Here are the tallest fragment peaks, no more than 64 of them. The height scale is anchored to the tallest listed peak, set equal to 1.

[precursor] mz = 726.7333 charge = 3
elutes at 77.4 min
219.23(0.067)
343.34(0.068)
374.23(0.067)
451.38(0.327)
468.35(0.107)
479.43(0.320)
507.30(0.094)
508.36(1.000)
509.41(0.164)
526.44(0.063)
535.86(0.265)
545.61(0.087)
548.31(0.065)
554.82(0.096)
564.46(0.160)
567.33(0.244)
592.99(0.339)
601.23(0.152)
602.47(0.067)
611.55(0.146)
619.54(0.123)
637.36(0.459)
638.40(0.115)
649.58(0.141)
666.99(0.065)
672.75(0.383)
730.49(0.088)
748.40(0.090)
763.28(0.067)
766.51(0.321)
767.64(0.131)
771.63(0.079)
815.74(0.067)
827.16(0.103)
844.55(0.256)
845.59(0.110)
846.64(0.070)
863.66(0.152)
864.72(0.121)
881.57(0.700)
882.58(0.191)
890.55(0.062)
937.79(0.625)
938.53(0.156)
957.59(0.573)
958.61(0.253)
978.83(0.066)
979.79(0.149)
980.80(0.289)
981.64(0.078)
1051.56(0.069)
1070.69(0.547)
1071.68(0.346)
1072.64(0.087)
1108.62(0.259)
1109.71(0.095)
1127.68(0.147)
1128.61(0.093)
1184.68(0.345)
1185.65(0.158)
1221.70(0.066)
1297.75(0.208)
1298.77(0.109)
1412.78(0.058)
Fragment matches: 451.38 is y1, 468.35 is b1, 479.43 is b5++, 508.36 is y2, 509.41 is y2 isotope, 526.44 is y7++, 535.86 is b6++, 554.82 is y8++, 564.46 is b7++, 567.33 is b2, 592.99 is b8++, 611.55 is y9++, 637.36 is y3, 638.40 is y3 isotope, 649.58 is b9++, 730.49 is b3, 748.40 is y4-H2O, 766.51 is y4, 767.64 is y4 isotope, 771.63 is b11++, 827.16 is b12-H2O++, 844.55 is b4, 845.59 is b4 isotope, 881.57 is y5, 882.58 is y5 isotope, 957.59 is b5, 958.61 is b5 isotope, 1051.56 is y7, 1070.69 is b6, 1071.68 is b6 isotope, 1108.62 is y8, 1127.68 is b7, 1128.61 is b7 isotope, 1184.68 is b8, 1185.65 is b8 isotope, 1221.70 is y9, 1297.75 is b9, 1298.77 is b9 isotope, 1412.78 is b10
Leading candidate: [iTRAQ8plex]-YVYNIIGGLDEEGK[iTRAQ8plex]
Conf.: 99%
Other contenders: none
Matched intensity: 74%
Backbone bonds with an ion: 13 of 13
Peptide ends: one end was not made by the enzyme
Residues whose order the peaks leave open: none

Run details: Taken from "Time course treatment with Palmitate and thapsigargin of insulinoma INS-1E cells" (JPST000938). Sample species: Rattus rattus. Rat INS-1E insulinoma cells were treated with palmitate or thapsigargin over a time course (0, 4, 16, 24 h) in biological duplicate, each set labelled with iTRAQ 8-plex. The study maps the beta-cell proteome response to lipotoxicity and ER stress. Recorded for this sample: material: INS-1E insulinoma cells; strain: INS-1E. The sample was digested using trypsin. The mass spectrometer used was LTQ Orbitrap Velos, with CID as the fragmentation method. Low-resolution MS/MS; allow 0.5 m/z on fragment masses.